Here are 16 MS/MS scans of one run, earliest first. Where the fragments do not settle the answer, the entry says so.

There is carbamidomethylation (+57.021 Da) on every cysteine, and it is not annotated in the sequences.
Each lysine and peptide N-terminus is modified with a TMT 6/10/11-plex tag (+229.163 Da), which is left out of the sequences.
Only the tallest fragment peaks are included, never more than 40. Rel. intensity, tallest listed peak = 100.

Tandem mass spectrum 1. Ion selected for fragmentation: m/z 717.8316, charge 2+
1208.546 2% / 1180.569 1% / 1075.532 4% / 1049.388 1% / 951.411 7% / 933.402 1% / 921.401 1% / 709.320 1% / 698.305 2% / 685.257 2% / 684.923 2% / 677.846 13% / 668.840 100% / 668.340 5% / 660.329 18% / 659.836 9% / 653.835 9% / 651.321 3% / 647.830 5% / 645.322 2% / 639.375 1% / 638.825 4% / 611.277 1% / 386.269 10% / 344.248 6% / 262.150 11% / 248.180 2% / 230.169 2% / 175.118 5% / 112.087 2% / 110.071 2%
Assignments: 175.12: y1 +R, 262.15: y2 +S, 611.28: y5 +YGE, 698.31: y6 +S, 1049.39: y9 +PSS(ph), 386.27: b1 +R, 951.41: y9-H3PO4, 639.38: b4-H3PO4, 1075.53: b8-H3PO4, 668.84: prec-H3PO4++, 709.32: prec-NH3++, 112.09: imm(R-NH3), 230.17: tag ion
Sequence: RPSS(ph)SYGESR
Assignment confidence: weak
Not ruled out: RPS(ph)SSYGESR (weak)
The fragments leave the site open.

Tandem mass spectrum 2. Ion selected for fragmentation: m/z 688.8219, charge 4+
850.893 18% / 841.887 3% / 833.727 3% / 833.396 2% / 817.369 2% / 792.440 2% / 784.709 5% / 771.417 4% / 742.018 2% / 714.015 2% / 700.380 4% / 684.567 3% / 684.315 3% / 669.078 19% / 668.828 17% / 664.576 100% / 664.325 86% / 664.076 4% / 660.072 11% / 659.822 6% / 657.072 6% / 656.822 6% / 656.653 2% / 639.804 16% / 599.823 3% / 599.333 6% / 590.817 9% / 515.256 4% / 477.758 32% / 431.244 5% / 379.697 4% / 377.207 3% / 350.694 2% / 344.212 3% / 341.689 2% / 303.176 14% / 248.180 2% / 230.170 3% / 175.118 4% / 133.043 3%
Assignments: 175.12: y1 +R, 303.18: y3 +AG, 515.26: y5 +PD, 379.70: y7++ +SR, 477.76: y9++ +PV, 344.21: b1 +N, 431.24: b2 +S, 599.33: b4 +PA, 700.38: b5 +T, 771.42: b6 +A, 817.37: b20+++, 850.89: b14-H3PO4++, 664.33: prec-H3PO4++++, 684.32: prec-H2O++++, 684.57: prec-NH3++++, 133.04: imm(C(cam)), 230.17: tag ion, 664.58: prec-H3PO4++++ M+1
Sequence: NSPATACAQEERSS(ph)PVSRPDAGR
Assignment confidence: moderate
Not ruled out: NSPATACAQEERS(ph)SPVSRPDAGR (very weak)
The fragments leave the site open.

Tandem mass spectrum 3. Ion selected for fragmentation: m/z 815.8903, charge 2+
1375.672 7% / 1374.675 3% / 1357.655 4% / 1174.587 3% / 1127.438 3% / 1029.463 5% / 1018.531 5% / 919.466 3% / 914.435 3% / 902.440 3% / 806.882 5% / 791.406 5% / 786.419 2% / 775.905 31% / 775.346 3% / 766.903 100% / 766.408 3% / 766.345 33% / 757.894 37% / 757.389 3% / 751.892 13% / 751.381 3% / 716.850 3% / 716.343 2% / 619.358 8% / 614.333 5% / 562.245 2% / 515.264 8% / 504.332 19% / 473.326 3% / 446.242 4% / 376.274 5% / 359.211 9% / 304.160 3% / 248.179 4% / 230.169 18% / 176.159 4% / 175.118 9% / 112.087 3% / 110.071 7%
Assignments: 376.27: y1 +K, 504.33: y2 +Q, 619.36: y3 +D, 791.41: y5 +GD, 919.47: y6 +Q, 1018.53: y7 +V, 359.21: b1 +E, 446.24: b2 +S, 1127.44: b8, 902.44: y6-NH3, 1174.59: y9-H3PO4, 515.26: b3-H3PO4, 614.33: b4-H3PO4, 914.44: b7-H3PO4, 1029.46: b8-H3PO4, 766.90: prec-H3PO4++, 806.88: prec-H2O++, 230.17: tag ion
Sequence: ESS(ph)VQGDDQK
Assignment confidence: very strong
Mass error: +0.5 ppm

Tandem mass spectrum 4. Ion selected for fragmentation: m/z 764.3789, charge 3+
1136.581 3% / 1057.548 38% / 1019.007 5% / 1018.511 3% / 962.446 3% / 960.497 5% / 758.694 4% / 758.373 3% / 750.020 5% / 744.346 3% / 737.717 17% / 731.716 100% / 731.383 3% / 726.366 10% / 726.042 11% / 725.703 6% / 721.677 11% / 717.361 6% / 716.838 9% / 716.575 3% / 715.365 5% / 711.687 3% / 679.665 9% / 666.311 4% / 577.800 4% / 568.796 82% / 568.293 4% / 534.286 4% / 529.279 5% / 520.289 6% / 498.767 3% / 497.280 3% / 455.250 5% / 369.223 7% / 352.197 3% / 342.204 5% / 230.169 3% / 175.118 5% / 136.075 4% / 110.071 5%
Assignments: 175.12: y1 +R, 369.22: y3 +PP, 960.50: y9, 1057.55: y10 +P, 529.28: y10++, 342.20: b4++, 455.25: b6++ +PE, 498.77: b7++ +S, 534.29: b8++ +A, 666.31: b10++ +S(ph)P, 352.20: y3-NH3, 1136.58: b9-H3PO4, 568.80: b9-H3PO4++, 731.72: prec-H3PO4+++, 758.37: prec-H2O+++, 758.69: prec-NH3+++, 110.07: imm(H), 230.17: tag ion
Sequence: EAPRPESAS(ph)PPASAQHPPR
Assignment confidence: strong
Mass error: +3.9 ppm

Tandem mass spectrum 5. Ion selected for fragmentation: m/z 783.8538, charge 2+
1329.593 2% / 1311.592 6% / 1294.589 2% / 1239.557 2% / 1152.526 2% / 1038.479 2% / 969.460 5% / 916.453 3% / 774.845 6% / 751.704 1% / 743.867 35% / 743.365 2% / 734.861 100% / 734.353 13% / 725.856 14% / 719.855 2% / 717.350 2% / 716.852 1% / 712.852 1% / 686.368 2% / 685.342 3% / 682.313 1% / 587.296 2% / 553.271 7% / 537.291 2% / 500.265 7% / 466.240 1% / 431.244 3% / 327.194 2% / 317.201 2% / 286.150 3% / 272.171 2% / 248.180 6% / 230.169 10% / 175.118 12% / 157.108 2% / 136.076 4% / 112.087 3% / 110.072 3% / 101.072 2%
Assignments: 175.12: y1 +R, 466.24: y3 +YQ, 553.27: y4 +S, 682.31: y5 +E, 969.46: y8 +SVT, 317.20: b1 +S, 431.24: b2 +N, 157.11: y1-H2O, 286.15: y2-NH3, 1038.48: y9-H3PO4, 1152.53: y10-H3PO4, 500.27: b3-H3PO4, 587.30: b4-H3PO4, 686.37: b5-H3PO4, 916.45: b7-H3PO4, 734.86: prec-H3PO4++, 774.85: prec-H2O++, 101.07: imm(Q), 112.09: imm(R-NH3), 136.08: imm(Y), 230.17: tag ion
Sequence: SNS(ph)SVTESYQR
Assignment confidence: very strong
Mass error: +0.3 ppm

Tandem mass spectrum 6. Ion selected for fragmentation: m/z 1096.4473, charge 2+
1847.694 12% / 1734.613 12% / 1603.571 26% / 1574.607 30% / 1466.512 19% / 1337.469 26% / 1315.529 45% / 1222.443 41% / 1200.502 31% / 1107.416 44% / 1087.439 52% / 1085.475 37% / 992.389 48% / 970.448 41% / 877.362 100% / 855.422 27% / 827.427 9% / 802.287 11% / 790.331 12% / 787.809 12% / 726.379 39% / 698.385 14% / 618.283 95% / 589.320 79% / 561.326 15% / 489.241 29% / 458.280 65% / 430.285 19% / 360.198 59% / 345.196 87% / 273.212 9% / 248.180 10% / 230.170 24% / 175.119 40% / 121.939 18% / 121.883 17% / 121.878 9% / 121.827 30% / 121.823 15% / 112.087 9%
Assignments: 175.12: y1 +R, 360.20: y3 +GQ, 489.24: y4 +E, 618.28: y5 +E, 790.33: y7 +GD, 877.36: y8 +S, 992.39: y9 +D, 1107.42: y10 +D, 1222.44: y11 +D, 1337.47: y12 +D, 1466.51: y13 +E, 1603.57: y14 +H, 802.29: y14++, 1734.61: y15 +M, 1847.69: y16 +L, 345.20: b1 +D, 458.28: b2 +L, 589.32: b3 +M, 726.38: b4 +H, 855.42: b5 +E, 970.45: b6 +D, 1085.48: b7 +D, 1200.50: b8 +D, 1315.53: b9 +D, 1574.61: b12 +SGD, 787.81: b12++, 430.29: a2, 561.33: a3, 698.39: a4, 827.43: a5, 1087.44: prec-H2O++, 112.09: imm(R-NH3), 230.17: tag ion
Sequence: DLMHEDDDDSGDEEGQR
Assignment confidence: very strong
Mass error: -0.5 ppm

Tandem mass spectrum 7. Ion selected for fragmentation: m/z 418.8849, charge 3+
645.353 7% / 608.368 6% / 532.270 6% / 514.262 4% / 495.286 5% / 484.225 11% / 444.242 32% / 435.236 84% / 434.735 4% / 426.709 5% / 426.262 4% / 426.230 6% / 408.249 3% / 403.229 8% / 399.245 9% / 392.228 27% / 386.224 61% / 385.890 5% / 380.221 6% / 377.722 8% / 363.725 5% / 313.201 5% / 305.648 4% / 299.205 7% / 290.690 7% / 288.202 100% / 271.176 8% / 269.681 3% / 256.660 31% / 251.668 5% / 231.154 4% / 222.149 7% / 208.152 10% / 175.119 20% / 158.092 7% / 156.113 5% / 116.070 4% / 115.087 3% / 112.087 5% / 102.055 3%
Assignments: 175.12: y1 +R, 288.20: y2 +L, 403.23: y3 +D, 532.27: y4 +E, 645.35: y5 +L, 222.15: b2++ +RG, 305.65: b3++ +S(ph), 426.71: b5++ +LE, 484.23: b6++ +D, 158.09: y1-NH3, 271.18: y2-NH3, 514.26: y4-H2O, 426.26: b2-NH3, 256.66: b3-H3PO4++, 313.20: b4-H3PO4++, 377.72: b5-H3PO4++, 435.24: b6-H3PO4++, 386.22: prec-H3PO4+++, 102.06: imm(E), 112.09: imm(R-NH3)
Sequence: RGS(ph)LEDLR
Assignment confidence: very strong
Mass error: -0.3 ppm

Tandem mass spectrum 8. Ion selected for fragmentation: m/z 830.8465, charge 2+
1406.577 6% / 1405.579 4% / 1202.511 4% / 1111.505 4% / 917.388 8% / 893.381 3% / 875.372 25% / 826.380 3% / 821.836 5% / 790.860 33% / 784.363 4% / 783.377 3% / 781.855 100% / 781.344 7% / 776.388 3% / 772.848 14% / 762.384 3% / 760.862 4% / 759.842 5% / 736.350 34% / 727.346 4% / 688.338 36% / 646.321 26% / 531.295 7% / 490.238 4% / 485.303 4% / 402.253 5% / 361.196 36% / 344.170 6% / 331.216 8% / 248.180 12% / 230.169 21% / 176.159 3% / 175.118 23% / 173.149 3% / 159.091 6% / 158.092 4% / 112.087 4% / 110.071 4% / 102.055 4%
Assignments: 175.12: y1 +R, 361.20: y2 +W, 490.24: y3 +E, 688.34: y5 +PT, 331.22: b1 +T, 402.25: b2 +A, 531.30: b3 +E, 646.32: b4 +D, 158.09: y1-NH3, 344.17: y2-NH3, 917.39: y7-H3PO4, 875.37: b6-H3PO4, 1202.51: b9-H3PO4, 781.86: prec-H3PO4++, 821.84: prec-H2O++, 102.06: imm(E), 112.09: imm(R-NH3), 159.09: imm(W), 230.17: tag ion
Sequence: TAEDCS(ph)PTEWR
Assignment confidence: very strong
Mass error: -1.1 ppm

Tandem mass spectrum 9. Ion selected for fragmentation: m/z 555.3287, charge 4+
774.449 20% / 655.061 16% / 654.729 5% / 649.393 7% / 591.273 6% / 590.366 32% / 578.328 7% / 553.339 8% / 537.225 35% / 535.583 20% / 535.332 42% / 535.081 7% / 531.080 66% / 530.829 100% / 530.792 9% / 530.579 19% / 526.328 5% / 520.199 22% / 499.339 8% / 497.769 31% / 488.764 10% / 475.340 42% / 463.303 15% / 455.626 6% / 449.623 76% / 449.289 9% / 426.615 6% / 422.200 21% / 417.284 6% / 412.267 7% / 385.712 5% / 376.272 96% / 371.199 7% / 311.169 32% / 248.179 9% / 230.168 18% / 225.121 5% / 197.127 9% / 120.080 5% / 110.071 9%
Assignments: 376.27: y1 +K, 463.30: y2 +S, 578.33: y3 +D, 774.45: y5 +PV, 499.34: b3 +VGL, 412.27: b6++ +PAR, 426.62: b8+++ +PK, 649.39: y8-H3PO4++, 530.83: prec-H3PO4++++, 230.17: tag ion, 531.08: prec-H3PO4++++ M+1
Sequence: VGLPARPKS(ph)PVDSK
Assignment confidence: very strong
Mass error: +0.1 ppm

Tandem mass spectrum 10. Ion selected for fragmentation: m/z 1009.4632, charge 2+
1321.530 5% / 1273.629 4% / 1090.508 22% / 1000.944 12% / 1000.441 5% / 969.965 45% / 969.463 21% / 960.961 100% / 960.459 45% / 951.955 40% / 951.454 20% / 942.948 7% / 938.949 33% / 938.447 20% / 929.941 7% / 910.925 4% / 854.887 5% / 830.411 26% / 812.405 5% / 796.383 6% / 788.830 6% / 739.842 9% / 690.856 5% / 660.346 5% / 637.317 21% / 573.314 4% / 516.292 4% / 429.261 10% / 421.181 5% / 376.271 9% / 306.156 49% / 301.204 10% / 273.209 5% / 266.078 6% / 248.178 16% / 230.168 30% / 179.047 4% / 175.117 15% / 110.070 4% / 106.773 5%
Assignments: 175.12: y1 +R, 306.16: y2 +M, 421.18: y3 +D, 1090.51: y9, 301.20: b1 +A, 429.26: b2 +Q, 516.29: b3 +S, 573.31: b4 +G, 660.35: b5 +S, 830.41: b7-H3PO4, 273.21: a1, 960.46: prec-H3PO4++, 1000.44: prec-H2O++, 1000.94: prec-NH3++, 230.17: tag ion, 960.96: prec-H3PO4++ M+1
Sequence: AQSGSTS(ph)PTTQLEDMR
Assignment confidence: strong
Not ruled out: AQSGST(ph)SPTTQLEDMR (very weak)
The fragments leave the site open.
Mass error: +4.6 ppm

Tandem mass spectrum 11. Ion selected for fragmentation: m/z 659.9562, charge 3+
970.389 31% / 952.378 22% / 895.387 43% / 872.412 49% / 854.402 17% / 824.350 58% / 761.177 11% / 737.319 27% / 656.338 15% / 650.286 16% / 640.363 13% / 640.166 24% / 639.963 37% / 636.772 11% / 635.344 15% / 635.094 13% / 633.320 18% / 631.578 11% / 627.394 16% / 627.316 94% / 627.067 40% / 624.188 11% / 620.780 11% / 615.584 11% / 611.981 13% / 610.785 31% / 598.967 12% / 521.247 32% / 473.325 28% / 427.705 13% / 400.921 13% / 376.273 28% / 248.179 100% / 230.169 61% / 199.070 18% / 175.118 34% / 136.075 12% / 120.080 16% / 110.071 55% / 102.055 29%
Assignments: 175.12: y1 +R, 521.25: y4 +SVC, 650.29: y5 +E, 737.32: y6 +S, 824.35: y7 +S, 895.39: y8 +A, 970.39: b6, 656.34: b4-H3PO4, 872.41: b6-H3PO4, 952.38: b6-H2O, 102.06: imm(E), 230.17: tag ion
Sequence: ELS(ph)DSEIASSESVCR
Assignment confidence: strong
Mass error: -6.7 ppm

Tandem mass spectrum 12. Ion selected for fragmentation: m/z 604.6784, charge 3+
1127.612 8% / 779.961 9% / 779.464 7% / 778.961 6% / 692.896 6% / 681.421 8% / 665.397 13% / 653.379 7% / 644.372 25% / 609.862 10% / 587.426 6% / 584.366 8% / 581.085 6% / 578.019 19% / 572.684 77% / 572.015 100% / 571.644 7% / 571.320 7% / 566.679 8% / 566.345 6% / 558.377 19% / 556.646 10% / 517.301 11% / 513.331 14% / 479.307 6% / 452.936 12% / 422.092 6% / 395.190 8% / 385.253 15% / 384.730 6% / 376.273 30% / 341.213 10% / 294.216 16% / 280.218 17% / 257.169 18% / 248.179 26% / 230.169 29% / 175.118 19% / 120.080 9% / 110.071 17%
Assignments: 175.12: y1 +R, 385.25: y3 +PL, 587.43: b1 +K, 294.22: b1++, 1127.61: y10-H3PO4, 665.40: b8-H3PO4++, 572.02: prec-H3PO4+++, 120.08: imm(F), 230.17: tag ion
Sequence: KPLSFTQS(ph)PLR
Assignment confidence: moderate
Not ruled out: KPLS(ph)FTQSPLR (very weak)
The fragments leave the site open.

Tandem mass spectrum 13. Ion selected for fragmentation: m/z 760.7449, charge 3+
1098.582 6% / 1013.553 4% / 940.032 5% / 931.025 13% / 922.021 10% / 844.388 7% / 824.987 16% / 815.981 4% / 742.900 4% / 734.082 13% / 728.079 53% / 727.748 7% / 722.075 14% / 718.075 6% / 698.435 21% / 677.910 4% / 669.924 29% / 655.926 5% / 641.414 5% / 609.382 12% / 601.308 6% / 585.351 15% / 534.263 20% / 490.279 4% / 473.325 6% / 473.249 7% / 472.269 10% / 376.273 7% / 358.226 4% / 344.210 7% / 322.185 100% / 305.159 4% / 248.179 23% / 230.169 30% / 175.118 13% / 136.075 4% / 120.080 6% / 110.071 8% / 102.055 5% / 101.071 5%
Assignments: 175.12: y1 +R, 322.19: y2 +F, 534.26: y4 +PD, 344.21: b1 +N, 472.27: b2 +Q, 585.35: b3 +L, 698.44: b4 +L, 669.92: b8++, 305.16: y2-NH3, 844.39: y8-H3PO4, 742.90: y12-H3PO4++, 824.99: b12-H3PO4++, 931.03: b14-H3PO4++, 728.08: prec-H3PO4+++, 641.41: internal PSVK, 101.07: imm(Q), 120.08: imm(F), 230.17: tag ion
Sequence: NQLLPSVKPGSS(ph)PDFR
Assignment confidence: strong
Not ruled out: NQLLPSVKPGS(ph)SPDFR (very weak)
The fragments leave the site open.
Mass error: +2.1 ppm

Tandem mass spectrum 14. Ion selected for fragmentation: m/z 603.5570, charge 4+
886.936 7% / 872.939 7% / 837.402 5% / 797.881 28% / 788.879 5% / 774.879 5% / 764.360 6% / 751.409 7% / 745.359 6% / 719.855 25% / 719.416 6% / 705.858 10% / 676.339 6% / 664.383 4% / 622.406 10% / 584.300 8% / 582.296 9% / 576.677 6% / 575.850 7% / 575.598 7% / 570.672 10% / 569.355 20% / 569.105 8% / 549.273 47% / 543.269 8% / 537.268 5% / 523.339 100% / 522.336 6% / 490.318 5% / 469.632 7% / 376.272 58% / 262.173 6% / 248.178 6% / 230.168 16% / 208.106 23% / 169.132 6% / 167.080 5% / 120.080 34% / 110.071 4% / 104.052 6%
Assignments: 376.27: y1 +K, 523.34: y2 +F, 262.17: y2++, 622.41: y3 +V, 490.32: b2 +LF, 664.38: b4 +SS, 751.41: b5 +S, 584.30: b8++ +MER, 676.34: b10++ +PS, 719.86: b11++ +S, 797.88: b13-H3PO4++, 104.05: imm(M), 120.08: imm(F), 230.17: tag ion
Sequence: LFSSSMERPSSSS(ph)PVFK
Assignment confidence: moderate
Not ruled out: LFSSSMERPSSS(ph)SPVFK (very weak)
The fragments leave the site open.

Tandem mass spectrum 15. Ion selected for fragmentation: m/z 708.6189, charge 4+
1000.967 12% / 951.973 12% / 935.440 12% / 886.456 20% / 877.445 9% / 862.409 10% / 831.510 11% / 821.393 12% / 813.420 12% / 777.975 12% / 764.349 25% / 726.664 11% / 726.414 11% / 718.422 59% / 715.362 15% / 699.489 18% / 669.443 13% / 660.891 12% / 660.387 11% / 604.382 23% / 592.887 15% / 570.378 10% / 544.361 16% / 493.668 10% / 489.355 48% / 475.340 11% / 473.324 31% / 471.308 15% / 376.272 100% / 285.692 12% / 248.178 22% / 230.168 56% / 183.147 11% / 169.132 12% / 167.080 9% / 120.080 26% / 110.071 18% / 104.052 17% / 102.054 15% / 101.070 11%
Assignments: 376.27: y1 +K, 489.36: y2 +L, 604.38: y3 +D, 718.42: y4 +N, 831.51: y5 +I, 764.35: b11++, 935.44: b14++ +LTQ, 1000.97: b15++ +M, 715.36: b11-H3PO4++, 862.41: b13-H2O++, 886.46: b14-H3PO4++, 951.97: b15-H3PO4++, 101.07: imm(Q), 102.05: imm(E), 104.05: imm(M), 230.17: tag ion
Sequence: GTGS(ph)GDEEKGALTQMINDLK
Assignment confidence: moderate
Not ruled out: GT(ph)GSGDEEKGALTQMINDLK (very weak)
The fragments leave the site open.

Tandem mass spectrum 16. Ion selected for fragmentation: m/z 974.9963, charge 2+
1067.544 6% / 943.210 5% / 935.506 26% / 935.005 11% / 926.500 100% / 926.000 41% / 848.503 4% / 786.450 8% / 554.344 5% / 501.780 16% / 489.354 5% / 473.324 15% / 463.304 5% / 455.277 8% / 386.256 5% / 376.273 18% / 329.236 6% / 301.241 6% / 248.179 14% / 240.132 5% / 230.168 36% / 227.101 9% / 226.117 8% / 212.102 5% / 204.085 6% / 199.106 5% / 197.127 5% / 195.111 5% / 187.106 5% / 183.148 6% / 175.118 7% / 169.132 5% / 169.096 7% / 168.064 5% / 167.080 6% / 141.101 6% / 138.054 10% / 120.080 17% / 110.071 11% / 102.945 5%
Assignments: 175.12: y1 +R, 1067.54: y9, 329.24: b1 +V, 386.26: b2 +G, 455.28: b3-H3PO4, 554.34: b4-H3PO4, 301.24: a1, 926.00: prec-H3PO4++, 230.17: tag ion
Sequence: VGS(ph)VVMPYIMSSTLR
Assignment confidence: strong
Mass error: +0.7 ppm

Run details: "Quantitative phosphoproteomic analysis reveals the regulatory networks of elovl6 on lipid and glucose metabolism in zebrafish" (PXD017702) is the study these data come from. Sample species: Danio rerio. Liver lysis in 8 M urea, trypsin digestion, TMT labelling and pooling, high-pH reverse-phase fractionation into 6 fractions, IMAC phosphopeptide enrichment; nanoLC (EASY-nLC 1000) Q Exactive Plus DDA, HCD. The sample: material: liver; extract: IMAC phosphopeptide enrichment; tmt mix: wild type and elovl6 knockout livers. The protease used was trypsin. Acquisition details: instrument Q Exactive Plus, fragmentation HCD.